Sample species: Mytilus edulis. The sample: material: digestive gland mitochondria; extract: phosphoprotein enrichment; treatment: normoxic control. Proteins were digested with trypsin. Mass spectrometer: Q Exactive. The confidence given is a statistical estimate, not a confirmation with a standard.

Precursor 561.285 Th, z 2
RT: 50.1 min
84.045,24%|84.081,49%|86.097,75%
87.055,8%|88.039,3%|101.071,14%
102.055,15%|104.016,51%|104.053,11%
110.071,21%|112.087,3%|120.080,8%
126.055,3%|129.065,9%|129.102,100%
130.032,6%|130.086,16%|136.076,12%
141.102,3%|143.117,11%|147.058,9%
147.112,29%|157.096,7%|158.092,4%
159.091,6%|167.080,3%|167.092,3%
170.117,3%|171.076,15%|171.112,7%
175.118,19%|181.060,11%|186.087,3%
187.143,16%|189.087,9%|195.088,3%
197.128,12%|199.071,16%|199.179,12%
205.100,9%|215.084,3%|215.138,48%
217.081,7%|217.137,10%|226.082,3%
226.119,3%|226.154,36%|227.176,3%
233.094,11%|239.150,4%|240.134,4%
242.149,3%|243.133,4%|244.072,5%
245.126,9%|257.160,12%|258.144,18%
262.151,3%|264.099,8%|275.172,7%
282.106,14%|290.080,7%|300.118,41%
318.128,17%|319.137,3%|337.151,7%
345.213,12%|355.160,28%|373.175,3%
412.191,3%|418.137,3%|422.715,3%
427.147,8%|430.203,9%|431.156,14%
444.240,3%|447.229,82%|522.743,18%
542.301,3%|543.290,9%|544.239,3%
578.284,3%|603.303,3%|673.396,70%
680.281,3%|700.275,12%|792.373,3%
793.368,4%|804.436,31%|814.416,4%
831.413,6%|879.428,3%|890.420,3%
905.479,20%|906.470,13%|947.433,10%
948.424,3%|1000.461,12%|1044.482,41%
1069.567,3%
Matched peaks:
* 175.118 = y1 +R
* 262.151 = y2 +S
* 447.229 = y4 +GQ
* 673.396 = y6 +II
* 804.436 = y7 +M
* 905.479 = y8 +T
* 217.081 = b2 +ES
* 318.128 = b3 +T
* 158.092 = y1-NH3
* 245.126 = y2-NH3
* 430.203 = y4-NH3
* 542.301 = y5-H2O
* 543.290 = y5-NH3
* 444.240 = y8-H2O²⁺
* 199.071 = b2-H2O
* 300.118 = b3-H2O
* 431.156 = b4-H2O
* 544.239 = b5-H2O
* 102.055 = a1
* 189.087 = a2
* 84.045 = imm E-H2O
* 86.097 = imm L/I
* 101.071 = imm Q
* 104.053 = imm M
* 112.087 = imm R-NH3
Best candidate: ESTMIIGQSR 0.99
Mods: none; Matched intensity: 37%; Bonds covered: 6 of 9; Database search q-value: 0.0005; From protein: Transmembrane protein 256 homolog (MEDL_62972, A0A8S3V4L4); Neutral mass: 1120.555 Da; Order not fixed by the main ion series: E1-S2, G7-Q8